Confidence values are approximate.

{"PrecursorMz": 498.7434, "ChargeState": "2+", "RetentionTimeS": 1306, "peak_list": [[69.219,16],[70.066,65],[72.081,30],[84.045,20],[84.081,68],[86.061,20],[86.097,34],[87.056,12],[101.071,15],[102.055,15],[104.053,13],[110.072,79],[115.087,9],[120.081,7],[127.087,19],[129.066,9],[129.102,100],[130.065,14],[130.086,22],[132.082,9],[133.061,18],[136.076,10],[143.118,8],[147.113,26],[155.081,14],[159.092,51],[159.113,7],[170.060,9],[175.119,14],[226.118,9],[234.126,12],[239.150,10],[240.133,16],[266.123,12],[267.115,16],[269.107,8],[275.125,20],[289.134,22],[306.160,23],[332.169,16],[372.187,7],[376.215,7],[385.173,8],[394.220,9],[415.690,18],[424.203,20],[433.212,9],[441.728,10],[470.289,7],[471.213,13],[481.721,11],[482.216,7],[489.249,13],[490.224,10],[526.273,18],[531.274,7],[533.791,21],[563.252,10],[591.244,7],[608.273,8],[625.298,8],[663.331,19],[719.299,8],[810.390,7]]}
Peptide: WFHHQKN (prob. 99%)
Mods: none; Formula: C47H61N15O10; Theoretical neutral mass: 995.4726 Da; Share of listed intensity explained: 36%; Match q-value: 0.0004; From protein: Inorganic pyrophosphatase (PPA1, Q15181); Protein positions: 283-289
Explained peaks: 133.061 y(1); 526.273 y(4); 663.331 y(5); 332.169 y(5)^2; 471.213 b(3); 608.273 b(4); 372.187 y(3)-NH3; 719.299 b(5)-NH3; 424.203 b(6)-NH3^2; 306.160 a(2); 394.220 HQK internal; 531.274 HHQK internal; 84.045 immonium Q-NH3; 84.081 immonium K-NH3; 87.056 immonium N; 101.071 immonium Q; 110.072 immonium H; 120.081 immonium F; 159.092 immonium W

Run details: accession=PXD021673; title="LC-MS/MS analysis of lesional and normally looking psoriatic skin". This sample is of Homo sapiens origin. Recorded for this sample: material: healthy skin; clinical group: healthy volunteer. Digestion protease: trypsin. Instrument used: Q Exactive. Fragmentation used: HCD.